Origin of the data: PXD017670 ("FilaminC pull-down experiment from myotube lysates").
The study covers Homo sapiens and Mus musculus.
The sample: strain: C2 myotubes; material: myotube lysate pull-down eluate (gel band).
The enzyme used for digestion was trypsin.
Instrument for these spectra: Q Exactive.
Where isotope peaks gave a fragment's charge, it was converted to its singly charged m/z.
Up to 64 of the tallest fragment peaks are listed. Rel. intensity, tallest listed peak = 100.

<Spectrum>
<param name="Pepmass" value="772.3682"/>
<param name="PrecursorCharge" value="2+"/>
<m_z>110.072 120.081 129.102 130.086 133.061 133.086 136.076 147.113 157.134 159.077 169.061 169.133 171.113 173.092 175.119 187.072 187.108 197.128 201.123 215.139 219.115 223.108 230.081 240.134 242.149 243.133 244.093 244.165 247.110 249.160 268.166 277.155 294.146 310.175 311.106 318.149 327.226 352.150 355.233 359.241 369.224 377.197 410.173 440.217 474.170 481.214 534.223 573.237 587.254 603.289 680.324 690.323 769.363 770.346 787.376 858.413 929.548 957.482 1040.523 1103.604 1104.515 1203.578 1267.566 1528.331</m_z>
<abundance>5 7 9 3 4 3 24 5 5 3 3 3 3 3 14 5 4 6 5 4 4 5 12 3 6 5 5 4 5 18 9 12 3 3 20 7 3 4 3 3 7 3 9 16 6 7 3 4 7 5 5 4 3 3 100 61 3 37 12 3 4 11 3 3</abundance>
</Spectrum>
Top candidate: IYYM(ox)VAPSPEAMR - firm, 99%
Elemental formula: C69H106N16O20S2 | Mass error: +0.5 ppm | Intensity explained: 72% | Bonds covered: 9 of 12 | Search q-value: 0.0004 | Observed mass: 1542.722 Da | Residues the ladder does not order: I1-Y2, P9-E10, A11-M12
Peak identities:
y1+	175.119
y3+	377.197
y5+	603.289
y6+	690.323
y7+	787.376
y8+	858.413
y9+	957.482
y10+	1104.515
b2+	277.155
b3+	440.217
b4+	587.254
y7-H2O+	769.363
y7-NH3+	770.346
y10-CH4SO+	1040.523
y11-CH4SO+	1203.578
a2+	249.160
internal VA	171.113
internal M(ox)V-CO	219.115
internal M(ox)V	247.110
internal VAP	268.166
internal YM(ox)	311.106
internal M(ox)VA	318.149
internal YM(ox)V	410.173
internal YYM(ox)	474.170
internal YM(ox)VA	481.214
internal YYM(ox)V	573.237
Y immonium	136.076